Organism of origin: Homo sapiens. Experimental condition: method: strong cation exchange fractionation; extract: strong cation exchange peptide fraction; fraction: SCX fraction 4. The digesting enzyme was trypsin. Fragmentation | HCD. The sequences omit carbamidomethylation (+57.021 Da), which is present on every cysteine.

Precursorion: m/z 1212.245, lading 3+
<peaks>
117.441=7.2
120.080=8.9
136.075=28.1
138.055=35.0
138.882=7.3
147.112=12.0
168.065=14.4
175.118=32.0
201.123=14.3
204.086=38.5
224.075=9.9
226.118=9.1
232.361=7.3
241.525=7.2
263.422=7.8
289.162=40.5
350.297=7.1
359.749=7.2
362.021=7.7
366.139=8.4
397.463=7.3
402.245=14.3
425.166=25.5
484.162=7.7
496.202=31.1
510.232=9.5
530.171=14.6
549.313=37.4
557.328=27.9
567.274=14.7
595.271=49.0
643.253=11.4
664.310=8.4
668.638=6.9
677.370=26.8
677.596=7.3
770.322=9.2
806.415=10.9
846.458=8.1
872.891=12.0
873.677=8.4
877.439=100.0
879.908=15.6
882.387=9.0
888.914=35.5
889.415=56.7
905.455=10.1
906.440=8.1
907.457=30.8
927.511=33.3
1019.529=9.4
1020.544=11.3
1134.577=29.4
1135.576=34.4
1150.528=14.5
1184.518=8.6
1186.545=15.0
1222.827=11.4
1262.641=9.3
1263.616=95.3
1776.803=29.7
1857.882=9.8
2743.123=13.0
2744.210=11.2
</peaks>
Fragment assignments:
- 175.118: y1 +R
- 289.162: y2 +N
- 402.245: y3 +L
- 549.313: y4 +F
- 677.370: y5 +Q
- 806.415: y6 +E
- 907.457: y7 +T
- 1020.544: y8 +L
- 1134.577: y9 +N
- 1262.641: y10 +Q
- 905.455: b7
- 120.080: immonium F
- 136.075: immonium Y
- 1135.576: y9 iso1
Call: QIYQQMLLEGGVNQEDGPDQQQNLTEQFLNR as its M+1 isotope
Assignment confidence: outside chance, 25%
Other candidates: QIYQQ[Deamidated]MLLEGGVNQEDGPDQQQNLTEQFLNR, outside chance, 20%; QIYQ[Deamidated]QMLLEGGVNQEDGPDQQQNLTEQFLNR, outside chance, 20%; QIYQQMLLEGGVNQEDGPDQQQN[Deamidated]LTEQFLNR, outside chance, 10%
Precursor neutral mass: 3633.713 Da (M+1 peak)